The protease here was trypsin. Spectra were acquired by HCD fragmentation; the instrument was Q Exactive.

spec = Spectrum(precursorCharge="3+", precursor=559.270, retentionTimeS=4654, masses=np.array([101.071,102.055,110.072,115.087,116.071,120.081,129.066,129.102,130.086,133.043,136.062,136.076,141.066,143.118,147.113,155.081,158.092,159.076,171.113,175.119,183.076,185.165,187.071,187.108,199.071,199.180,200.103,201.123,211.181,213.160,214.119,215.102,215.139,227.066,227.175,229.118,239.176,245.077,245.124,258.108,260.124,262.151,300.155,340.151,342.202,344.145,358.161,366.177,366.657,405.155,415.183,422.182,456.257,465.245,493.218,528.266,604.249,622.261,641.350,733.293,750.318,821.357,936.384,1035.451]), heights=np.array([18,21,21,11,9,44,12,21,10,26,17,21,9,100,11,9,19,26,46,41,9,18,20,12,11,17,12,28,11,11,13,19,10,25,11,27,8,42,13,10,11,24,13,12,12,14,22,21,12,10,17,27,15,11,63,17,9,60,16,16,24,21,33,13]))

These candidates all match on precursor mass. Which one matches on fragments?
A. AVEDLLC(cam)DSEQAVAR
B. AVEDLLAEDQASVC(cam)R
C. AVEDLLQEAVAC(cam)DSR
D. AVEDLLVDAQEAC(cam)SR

D, namely AVEDLLVDAQEAC(cam)SR. Matched b and y ions stand at 7 for A, 7 for B, 8 for C and 14 for D.

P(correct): 0.99
Ions assigned:
* 143.12 = a2
* 493.22 = y4
* 622.26 = y5
* 171.11 = b2
* 245.08 = internal-ED
* 175.12 = y1
* 936.38 = y8
* 201.12 = internal-VE-CO
* 229.12 = internal-VE
* 422.18 = y3
* 159.08 = internal-DA-CO
* 133.04 = imm. C(cam)
* 227.07 = internal-ED-H2O
* 262.15 = y2
* 750.32 = y6
* 358.16 = internal-EDL
* 102.06 = imm. E
* 821.36 = y7
* 187.07 = internal-DA
* 158.09 = y1-NH3
* 215.10 = internal-VD
* 101.07 = imm. Q
* 185.17 = internal-LV-CO
* 415.18 = b4
* 199.18 = internal-LL-CO
* 528.27 = b5
* 641.35 = b6
* 733.29 = y6-NH3
* 344.15 = internal-VED
* 1035.45 = y9
* 245.12 = y2-NH3
* 300.16 = b3
* 200.10 = internal-AQ
* 342.20 = internal-DLL
* 366.66 = y6-H2O++
* 340.15 = internal-EDL-H2O
* 187.11 = internal-VD-CO
* 227.18 = internal-LL
* 213.16 = internal-LV
* 258.11 = internal-QE
* 405.16 = y3-NH3
* 604.25 = y5-H2O